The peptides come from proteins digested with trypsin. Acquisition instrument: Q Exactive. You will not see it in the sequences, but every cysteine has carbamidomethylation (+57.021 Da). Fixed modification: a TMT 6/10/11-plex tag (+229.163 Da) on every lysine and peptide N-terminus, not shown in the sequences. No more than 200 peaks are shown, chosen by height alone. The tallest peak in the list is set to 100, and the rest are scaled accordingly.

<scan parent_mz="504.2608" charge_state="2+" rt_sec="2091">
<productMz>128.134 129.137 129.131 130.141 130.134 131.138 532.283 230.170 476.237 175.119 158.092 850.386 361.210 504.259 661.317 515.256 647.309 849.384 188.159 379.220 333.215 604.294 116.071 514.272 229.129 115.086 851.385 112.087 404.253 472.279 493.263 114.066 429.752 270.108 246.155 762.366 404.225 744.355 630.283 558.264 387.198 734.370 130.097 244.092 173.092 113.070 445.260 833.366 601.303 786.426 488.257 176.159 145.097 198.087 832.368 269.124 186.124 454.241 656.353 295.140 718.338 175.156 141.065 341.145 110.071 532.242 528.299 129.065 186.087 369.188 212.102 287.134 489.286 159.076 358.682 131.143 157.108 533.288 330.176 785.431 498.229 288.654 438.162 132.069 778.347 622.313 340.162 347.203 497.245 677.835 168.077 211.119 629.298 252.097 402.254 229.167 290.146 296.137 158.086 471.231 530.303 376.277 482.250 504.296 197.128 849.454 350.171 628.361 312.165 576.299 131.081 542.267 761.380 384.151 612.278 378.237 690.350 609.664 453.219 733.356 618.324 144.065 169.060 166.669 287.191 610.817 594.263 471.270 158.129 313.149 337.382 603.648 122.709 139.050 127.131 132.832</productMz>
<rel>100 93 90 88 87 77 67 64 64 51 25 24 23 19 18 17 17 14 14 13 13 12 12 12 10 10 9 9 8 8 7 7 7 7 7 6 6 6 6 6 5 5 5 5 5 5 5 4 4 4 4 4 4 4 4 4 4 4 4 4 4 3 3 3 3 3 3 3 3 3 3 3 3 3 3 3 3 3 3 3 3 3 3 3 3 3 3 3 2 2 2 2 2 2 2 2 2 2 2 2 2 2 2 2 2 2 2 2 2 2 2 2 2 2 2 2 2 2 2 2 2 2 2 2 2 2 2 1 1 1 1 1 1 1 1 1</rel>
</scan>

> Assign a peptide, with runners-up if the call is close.
MN(+0.98)QGTAR
Confidence: 99%

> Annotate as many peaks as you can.
175.12 is y1; 246.16 is y2; 347.20 is y3; 404.23 is y4; 532.28 is y5; 647.31 is y6; 361.21 is b1; 476.24 is b2; 604.29 is b3; 661.32 is b4; 762.37 is b5; 157.11 is y1-H2O; 158.09 is y1-NH3; 229.13 is y2-NH3; 330.18 is y3-NH3; 387.20 is y4-NH3; 514.27 is y5-H2O; 515.26 is y5-NH3; 629.30 is y6-H2O; 630.28 is y6-NH3; 744.36 is b5-H2O; 333.22 is a1; 576.30 is a3; 734.37 is a5; 504.26 is precursor++; 131.08 is internal GT-CO; 141.07 is internal GT-H2O; 145.10 is internal TA-CO; 159.08 is internal GT; 173.09 is internal TA; 186.09 is internal QG; 244.09 is internal N(+0.98)Q; 269.12 is internal QGT-H2O; 287.13 is internal QGT; 112.09 is Imm-R-NH3; 230.17 is whole tag; 127.13 is reporter ion; 128.13 is reporter ion; 129.13 is reporter ion; 129.14 is reporter ion; 130.13 is reporter ion; 130.14 is reporter ion; 131.14 is reporter ion; 131.14 is reporter ion; 533.29 is y5 iso1

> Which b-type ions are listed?
b1, b2, b3, b4 and b5.

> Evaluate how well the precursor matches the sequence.
The error is +0.2 ppm, given a calculated m/z of 504.2607.

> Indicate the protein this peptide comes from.
Matrin-3 (MATR3, P43243), residues 45 to 51.